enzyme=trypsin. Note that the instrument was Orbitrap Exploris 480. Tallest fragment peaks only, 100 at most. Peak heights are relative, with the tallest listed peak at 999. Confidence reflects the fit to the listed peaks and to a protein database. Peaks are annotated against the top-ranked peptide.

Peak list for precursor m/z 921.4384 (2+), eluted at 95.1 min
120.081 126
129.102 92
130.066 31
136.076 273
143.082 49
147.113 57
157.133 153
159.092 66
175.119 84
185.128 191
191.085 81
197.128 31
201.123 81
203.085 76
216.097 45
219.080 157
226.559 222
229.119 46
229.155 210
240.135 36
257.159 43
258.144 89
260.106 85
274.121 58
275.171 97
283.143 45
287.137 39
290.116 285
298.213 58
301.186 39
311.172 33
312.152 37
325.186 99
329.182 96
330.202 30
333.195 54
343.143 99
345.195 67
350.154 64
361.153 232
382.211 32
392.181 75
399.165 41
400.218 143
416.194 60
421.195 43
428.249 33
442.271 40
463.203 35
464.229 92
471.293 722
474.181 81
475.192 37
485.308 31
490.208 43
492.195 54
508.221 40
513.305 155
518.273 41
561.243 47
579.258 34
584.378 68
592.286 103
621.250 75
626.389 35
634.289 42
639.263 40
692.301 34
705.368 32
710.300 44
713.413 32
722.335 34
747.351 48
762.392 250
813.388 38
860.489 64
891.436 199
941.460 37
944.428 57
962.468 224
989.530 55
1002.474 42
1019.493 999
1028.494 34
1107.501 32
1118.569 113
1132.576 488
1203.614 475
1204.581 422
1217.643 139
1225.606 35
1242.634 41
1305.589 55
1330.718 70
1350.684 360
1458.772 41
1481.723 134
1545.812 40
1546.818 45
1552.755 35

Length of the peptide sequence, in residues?
It has 18 residues.

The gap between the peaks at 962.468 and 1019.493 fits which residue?
The step is 57.025; glycine (G) has residue mass 57.021 and matches it.

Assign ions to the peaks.
y1 175.12, y4 464.23, y5 592.29, y6 705.37, y7 762.39, y8 891.44, y9 962.47, y10 1019.49, y11 1132.58, y12 1203.61, y13 1350.68, y14 1481.72, y15 1552.76, b2 219.08, b3 290.12, b4 361.15, b5 492.20, b6 639.26, b7 710.30, y10-17 1002.47, b4-18 343.14, b5-18 474.18, b6-18 621.25, a2 191.09, internal-AA 143.08, internal-AL-28 157.13, internal-AL 185.13, internal-MA 203.09, internal-QM 260.11, internal-MAA 274.12, internal-AMF 350.15, imm. F 120.08

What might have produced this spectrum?
  SMAAMFALGAEGIQMGTR, probability 99%

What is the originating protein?
Enoyl-(Acyl-carrier-protein) reductase II (Ferpe_0889, H9UBV8), residues 180 to 197.

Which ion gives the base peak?
Peak at m/z 1019.493, assigned y10: the last 10 residues (GAEGIQMGTR), charge 1+.

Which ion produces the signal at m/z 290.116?
Peak m/z 290.116 -> b3: the first 3 residues (SMA), charge 1+.

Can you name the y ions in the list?
y1, y4, y5, y6, y7, y8, y9, y10, y11, y12, y13, y14 and y15.